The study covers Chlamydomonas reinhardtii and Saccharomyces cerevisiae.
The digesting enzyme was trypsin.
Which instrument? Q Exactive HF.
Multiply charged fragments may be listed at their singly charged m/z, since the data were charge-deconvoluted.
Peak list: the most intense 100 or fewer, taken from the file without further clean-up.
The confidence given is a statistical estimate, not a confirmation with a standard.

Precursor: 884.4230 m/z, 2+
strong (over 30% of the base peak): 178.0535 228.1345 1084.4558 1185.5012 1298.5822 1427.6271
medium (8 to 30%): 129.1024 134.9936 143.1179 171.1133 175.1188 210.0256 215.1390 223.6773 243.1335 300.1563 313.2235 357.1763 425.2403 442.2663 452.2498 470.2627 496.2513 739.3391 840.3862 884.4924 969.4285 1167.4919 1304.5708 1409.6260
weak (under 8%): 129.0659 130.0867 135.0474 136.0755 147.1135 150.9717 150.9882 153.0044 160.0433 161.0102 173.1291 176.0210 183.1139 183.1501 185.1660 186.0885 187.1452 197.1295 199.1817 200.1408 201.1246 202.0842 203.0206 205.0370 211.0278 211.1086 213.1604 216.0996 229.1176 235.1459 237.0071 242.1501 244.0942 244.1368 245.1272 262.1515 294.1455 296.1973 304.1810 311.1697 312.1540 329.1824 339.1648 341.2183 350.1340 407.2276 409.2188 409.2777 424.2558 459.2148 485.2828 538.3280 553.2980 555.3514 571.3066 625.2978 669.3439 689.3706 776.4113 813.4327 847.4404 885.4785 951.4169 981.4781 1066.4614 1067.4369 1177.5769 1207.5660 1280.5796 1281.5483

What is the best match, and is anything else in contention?
LGGLELTDETNESFSR (prob. 99%)

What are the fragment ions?
y10 1185.50; y11 1298.58; y9 1084.46; b3 228.13; y12 1427.63; a4 313.22; y8 969.43; y7 840.39; int(GGLE) 357.18; b5 470.26; y4 496.25; y1 175.12; b2 171.11; b5-H2O 452.25; y6 739.34; int(LE) 243.13; a5 442.27; y10-H2O 1167.49; y12-H2O 1409.63; int(LT) 215.14; a2 143.12; int(GLE) 300.16; b4 341.22; y5 625.30; y11-H2O 1280.58; y2 262.15; int(LT-CO) 187.15; a3 200.14; int(LT-H2O) 197.13; y8-H2O 951.42; int(TN) 216.10; y3 409.22; int(NE) 244.09; y11-NH3 1281.55; int(LE) isotope 244.14; y9-NH3 1067.44; y2-NH3 245.13

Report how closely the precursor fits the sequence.
Theoretical m/z 884.4234; mass error -0.5 ppm.

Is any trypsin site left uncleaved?
No site was missed.

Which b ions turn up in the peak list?
b2, b3, b4 and b5.